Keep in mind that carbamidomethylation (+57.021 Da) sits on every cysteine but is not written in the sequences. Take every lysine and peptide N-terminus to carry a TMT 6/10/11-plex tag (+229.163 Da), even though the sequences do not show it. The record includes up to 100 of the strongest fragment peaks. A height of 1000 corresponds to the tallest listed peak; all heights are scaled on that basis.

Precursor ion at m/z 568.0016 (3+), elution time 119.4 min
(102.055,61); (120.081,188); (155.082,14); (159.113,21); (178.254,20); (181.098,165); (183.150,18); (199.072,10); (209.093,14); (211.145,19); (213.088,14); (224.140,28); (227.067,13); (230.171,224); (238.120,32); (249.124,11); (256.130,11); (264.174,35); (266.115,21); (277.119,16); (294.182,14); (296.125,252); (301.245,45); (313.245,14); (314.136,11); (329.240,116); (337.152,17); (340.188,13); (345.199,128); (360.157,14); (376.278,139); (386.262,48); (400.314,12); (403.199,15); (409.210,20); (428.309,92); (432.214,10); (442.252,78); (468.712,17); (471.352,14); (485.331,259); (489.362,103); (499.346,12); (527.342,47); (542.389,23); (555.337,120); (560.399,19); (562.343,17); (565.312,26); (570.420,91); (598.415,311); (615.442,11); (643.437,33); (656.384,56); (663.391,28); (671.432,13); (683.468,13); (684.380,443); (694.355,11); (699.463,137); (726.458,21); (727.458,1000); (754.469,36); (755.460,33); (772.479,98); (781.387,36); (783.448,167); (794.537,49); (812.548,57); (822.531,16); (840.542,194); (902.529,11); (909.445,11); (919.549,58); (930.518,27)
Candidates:
- DPIEVFET(-h2o)ALK, 0.75
- DPIEVFE(-h2o)TALK, 0.10
Species: Desulfitobacterium hafniense
Observed mass: 1700.983 Da
Interpreted peaks, taking the likeliest candidate:
  102.055 imm E
  120.081 imm F
  230.171 tag ion
  340.188 internal-PIE
  345.199 b1
  360.157 internal-FET(-h2o)
  376.278 y1
  442.252 b2
  471.352 y2-H2O
  489.362 y2
  527.342 a3
  542.389 y3-H2O
  555.337 b3
  560.399 y3
  643.437 y4
  656.384 a4
  684.380 b4
  754.469 y5-H2O
  755.460 y5-NH3
  772.479 y5
  783.448 b5
  902.529 y6-NH3
  919.549 y6
  930.518 b6

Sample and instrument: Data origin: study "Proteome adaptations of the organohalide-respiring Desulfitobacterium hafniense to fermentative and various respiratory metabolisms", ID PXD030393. The sample was prepared from Desulfitobacterium hafniense DCB-2. Sample details: strain: DCB-2; material: cells; extract: OFF-Gel peptide fraction; fraction: 01. The proteins underwent trypsin digestion. The mass spectrometer used was Orbitrap Fusion Lumos, with HCD as the fragmentation method.